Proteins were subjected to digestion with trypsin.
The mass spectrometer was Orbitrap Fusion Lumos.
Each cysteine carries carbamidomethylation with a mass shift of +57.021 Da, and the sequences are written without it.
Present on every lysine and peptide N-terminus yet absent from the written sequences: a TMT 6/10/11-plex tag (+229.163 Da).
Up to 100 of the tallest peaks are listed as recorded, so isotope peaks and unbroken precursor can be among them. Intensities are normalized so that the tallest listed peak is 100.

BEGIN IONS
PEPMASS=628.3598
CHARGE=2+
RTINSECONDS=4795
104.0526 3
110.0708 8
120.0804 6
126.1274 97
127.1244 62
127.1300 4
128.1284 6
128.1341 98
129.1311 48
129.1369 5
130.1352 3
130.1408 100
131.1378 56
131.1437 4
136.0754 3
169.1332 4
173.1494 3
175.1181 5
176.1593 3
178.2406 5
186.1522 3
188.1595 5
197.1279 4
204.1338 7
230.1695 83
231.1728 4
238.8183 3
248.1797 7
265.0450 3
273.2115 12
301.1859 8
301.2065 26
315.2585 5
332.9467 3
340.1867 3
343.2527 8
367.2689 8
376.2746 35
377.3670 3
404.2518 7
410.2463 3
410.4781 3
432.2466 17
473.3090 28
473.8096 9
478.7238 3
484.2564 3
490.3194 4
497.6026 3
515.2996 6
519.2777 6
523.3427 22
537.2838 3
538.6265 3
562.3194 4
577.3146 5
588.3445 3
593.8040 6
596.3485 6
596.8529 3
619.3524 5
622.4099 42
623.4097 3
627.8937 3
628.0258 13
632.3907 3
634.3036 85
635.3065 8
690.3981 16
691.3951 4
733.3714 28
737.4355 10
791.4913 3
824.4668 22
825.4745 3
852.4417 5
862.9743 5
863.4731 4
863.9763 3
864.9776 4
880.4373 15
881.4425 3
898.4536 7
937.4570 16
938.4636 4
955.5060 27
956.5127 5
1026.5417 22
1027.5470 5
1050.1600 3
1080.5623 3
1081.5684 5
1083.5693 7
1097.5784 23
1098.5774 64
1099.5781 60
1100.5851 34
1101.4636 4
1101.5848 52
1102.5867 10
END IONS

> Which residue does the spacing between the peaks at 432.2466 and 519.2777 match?
Taking the difference yields 87.0311, in agreement with serine (S), residue mass 87.0320.

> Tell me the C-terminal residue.
K, lysine.

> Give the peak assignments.
y1: 376.2746
y2: 523.3427
y3: 622.4099
y4: 737.4355
y5: 824.4668
y6: 955.5060
b1: 301.2065
b2: 432.2466
b3: 519.2777
b4: 634.3036
b5: 733.3714
b6: 880.4373
a1: 273.2115
a2: 404.2518
a6: 852.4417
p-H2O++: 619.3524
imm. M: 104.0526
imm. F: 120.0804
tag ion: 230.1695
reporter ion: 126.1274
reporter ion: 127.1244
reporter ion: 127.1300
reporter ion: 128.1284
reporter ion: 128.1341
reporter ion: 129.1311
reporter ion: 129.1369
reporter ion: 130.1352
reporter ion: 130.1408
reporter ion: 131.1378
reporter ion: 131.1437
tag ion isotope: 231.1728
y3 isotope: 623.4097
b4 isotope: 635.3065
y5 isotope: 825.4745
b6 isotope: 881.4425
y6 isotope: 956.5127

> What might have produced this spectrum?
AMSDVFK
Probability: 99%

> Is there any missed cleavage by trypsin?
Zero.

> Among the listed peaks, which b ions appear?
b1, b2, b3, b4, b5 and b6.

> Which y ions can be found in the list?
y1, y2, y3, y4, y5 and y6.

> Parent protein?
Methylcrotonoyl-CoA carboxylase 1 (MCCC1, A0ABI7YYC7), residues 521 to 527.